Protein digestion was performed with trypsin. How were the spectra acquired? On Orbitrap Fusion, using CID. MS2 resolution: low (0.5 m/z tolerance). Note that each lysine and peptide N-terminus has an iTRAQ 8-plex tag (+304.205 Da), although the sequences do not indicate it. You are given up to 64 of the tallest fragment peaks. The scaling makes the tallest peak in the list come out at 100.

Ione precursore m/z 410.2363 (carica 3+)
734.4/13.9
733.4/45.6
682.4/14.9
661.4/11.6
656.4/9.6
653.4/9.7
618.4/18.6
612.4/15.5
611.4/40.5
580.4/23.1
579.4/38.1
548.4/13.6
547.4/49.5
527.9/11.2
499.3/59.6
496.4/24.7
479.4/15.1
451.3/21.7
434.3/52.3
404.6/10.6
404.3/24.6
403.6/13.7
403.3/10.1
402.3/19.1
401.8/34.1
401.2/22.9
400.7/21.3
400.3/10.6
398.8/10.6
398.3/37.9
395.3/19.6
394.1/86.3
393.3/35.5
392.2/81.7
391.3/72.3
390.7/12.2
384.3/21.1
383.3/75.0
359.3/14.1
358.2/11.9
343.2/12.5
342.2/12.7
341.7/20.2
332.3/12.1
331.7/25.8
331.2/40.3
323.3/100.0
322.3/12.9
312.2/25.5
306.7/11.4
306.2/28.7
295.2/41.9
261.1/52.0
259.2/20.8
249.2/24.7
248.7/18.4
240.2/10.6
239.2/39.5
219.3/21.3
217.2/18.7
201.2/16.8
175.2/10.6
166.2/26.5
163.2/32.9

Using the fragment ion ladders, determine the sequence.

The 3+ precursor ion, m/z 410.2363, has neutral mass 1227.687 Da.

The y ions, taken from the C-terminus, build up from water plus a proton (19.018):
y1 175.2: +156.2 = R
y2 312.2: +137.0 = H
y3 383.3: +71.1 = A
y4 496.4: +113.1 = L/I
y5 611.4: +115.0 = D
y6 682.4: +71.0 = A
Final y -> MH+: 546.3 = a mass that would fit E + L/I, or N + Q, after taking off the terminal +304.21

Reading the b ions from the N-terminus, with a proton (1.007) as the start:
b1 434.3: +433.3 = E with the terminal +304.21
b2 547.4: +113.1 = L/I
b3 618.4: +71.0 = A
b4 733.4: +115.0 = D

This spectrum was matched to ELADIAHR, which has a computed mass of 1227.688 Da. The mass differences alone cannot distinguish L from I.

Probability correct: 0.99
Assigned peaks: 175.2 (y1), 248.7 (y4^2), 306.2 (y5^2), 312.2 (y2), 341.7 (y6^2), 383.3 (y3), 384.3 (y3+i), 398.3 (y7^2), 434.3 (b1), 496.4 (y4), 527.9 (b7^2), 547.4 (b2), 548.4 (b2+i), 611.4 (y5), 612.4 (y5+i), 618.4 (b3), 682.4 (y6), 733.4 (b4), 734.4 (b4+i)